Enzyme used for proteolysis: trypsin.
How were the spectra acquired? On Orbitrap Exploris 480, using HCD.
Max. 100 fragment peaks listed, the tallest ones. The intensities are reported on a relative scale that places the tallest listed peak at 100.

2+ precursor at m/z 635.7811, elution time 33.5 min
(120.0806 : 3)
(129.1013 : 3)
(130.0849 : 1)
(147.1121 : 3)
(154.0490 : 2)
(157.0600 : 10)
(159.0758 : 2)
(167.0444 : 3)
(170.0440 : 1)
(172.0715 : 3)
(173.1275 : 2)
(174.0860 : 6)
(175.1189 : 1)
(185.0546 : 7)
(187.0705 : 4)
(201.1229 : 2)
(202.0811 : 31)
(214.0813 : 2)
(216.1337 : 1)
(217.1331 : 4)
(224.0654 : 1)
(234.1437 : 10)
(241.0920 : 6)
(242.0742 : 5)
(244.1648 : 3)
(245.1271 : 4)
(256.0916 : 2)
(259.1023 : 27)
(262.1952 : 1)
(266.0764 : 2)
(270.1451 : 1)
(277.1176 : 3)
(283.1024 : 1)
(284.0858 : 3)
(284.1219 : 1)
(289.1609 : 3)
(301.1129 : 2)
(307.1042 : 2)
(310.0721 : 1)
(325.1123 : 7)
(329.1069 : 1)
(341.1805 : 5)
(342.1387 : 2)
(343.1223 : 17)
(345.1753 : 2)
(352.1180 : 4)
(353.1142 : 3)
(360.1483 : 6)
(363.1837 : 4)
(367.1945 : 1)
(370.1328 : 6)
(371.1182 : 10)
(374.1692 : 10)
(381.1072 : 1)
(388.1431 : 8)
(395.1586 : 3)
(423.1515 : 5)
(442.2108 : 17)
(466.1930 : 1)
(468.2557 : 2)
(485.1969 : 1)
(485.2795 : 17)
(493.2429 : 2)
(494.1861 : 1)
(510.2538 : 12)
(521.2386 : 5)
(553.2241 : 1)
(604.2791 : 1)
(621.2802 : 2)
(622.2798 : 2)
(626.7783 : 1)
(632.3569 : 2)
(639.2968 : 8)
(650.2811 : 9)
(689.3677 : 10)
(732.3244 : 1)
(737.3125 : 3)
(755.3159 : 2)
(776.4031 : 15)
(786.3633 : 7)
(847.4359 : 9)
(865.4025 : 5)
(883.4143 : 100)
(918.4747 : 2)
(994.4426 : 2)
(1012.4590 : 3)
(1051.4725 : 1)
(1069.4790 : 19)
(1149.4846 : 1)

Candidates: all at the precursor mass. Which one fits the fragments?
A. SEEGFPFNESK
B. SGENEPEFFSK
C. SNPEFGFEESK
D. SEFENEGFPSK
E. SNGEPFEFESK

SNGEPFEFESK, labeled E.

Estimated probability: 99%
Peak annotations: y1 = 147.1121, y2 = 234.1437, y3 = 363.1837, y4 = 510.2538, y5 = 639.2968, y6 = 786.3633, y7 = 883.4143, y7 2+ = 442.2108, y8 = 1012.4590, y9 = 1069.4790, b2 = 202.0811, b3 = 259.1023, b4 = 388.1431, b5 = 485.1969, y1-H2O = 129.1013, y1-NH3 = 130.0849, y2-H2O = 216.1337, y3-H2O = 345.1753, y5-H2O = 621.2802, y7-H2O = 865.4025, y8-H2O = 994.4426, y9-H2O = 1051.4725, b2-NH3 = 185.0546, b3-H2O = 241.0920, b3-NH3 = 242.0742, b4-H2O = 370.1328, b4-NH3 = 371.1182, a2 = 174.0860, a4 = 360.1483, p-H2O 2+ = 626.7783, internal-GE-CO = 159.0758, internal-NG = 172.0715, internal-GE = 187.0705, internal-PF-CO = 217.1331, internal-PF = 245.1271, internal-FE = 277.1176, internal-NGE-H2O = 283.1024, internal-GEP = 284.1219, internal-NGE = 301.1129, internal-EPF = 374.1692, internal-PFEF = 521.2386, internal-FEFE = 553.2241, internal-PFEFE = 650.2811, internal-PFEFES = 737.3125, Imm-F = 120.0806